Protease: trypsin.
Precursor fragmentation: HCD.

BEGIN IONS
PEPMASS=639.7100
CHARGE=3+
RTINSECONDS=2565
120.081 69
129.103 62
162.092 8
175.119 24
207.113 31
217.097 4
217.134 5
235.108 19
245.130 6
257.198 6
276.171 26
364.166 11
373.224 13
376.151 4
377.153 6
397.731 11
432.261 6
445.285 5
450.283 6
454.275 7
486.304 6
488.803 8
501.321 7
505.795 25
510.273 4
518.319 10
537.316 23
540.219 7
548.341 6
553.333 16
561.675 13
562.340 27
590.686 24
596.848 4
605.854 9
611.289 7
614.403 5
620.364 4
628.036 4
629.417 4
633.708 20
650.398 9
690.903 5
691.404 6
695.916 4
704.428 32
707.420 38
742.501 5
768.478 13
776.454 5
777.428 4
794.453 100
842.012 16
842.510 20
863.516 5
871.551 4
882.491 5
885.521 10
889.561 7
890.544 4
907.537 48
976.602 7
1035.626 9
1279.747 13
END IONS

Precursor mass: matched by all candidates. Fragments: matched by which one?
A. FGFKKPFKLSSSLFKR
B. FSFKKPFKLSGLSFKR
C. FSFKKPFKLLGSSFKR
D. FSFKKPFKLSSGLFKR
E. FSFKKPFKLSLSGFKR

B = FSFKKPFKLSGLSFKR. How many b and y ions does each candidate match? 4 for A, 23 for B, 20 for C, 20 for D and 20 for E.

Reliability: almost certain, 99%
Identified fragments: 175.119 -> y1, 450.283 -> y3, 537.316 -> y4, 650.398 -> y5, 707.420 -> y6, 794.453 -> y7, 397.731 -> y7(2+), 907.537 -> y8, 454.275 -> y8(2+), 1035.626 -> y9, 518.319 -> y9(2+), 1279.747 -> y11, 704.428 -> y12(2+), 768.478 -> y13(2+), 842.012 -> y14(2+), 561.675 -> y14(3+), 885.521 -> y15(2+), 590.686 -> y15(3+), 235.108 -> b2, 510.273 -> b4, 882.491 -> b7, 505.795 -> b8(2+), 562.340 -> b9(2+), 605.854 -> b10(2+), 690.903 -> b12(2+), 217.134 -> y3-NH3(2+), 777.428 -> y7-NH3, 695.916 -> y12-NH3(2+), 217.097 -> b2-H2O, 364.166 -> b3-H2O, 620.364 -> b5-H2O, 553.333 -> b9-H2O(2+), 596.848 -> b10-H2O(2+), 207.113 -> a2, 633.708 -> parent-H2O(3+), 245.130 -> internal-PF, 257.198 -> internal-KK, 276.171 -> internal-FK, 373.224 -> internal-KPF, 501.321 -> internal-FKKP, 120.081 -> Imm-F, 691.404 -> b12(2+) isotope, 842.510 -> y14(2+) isotope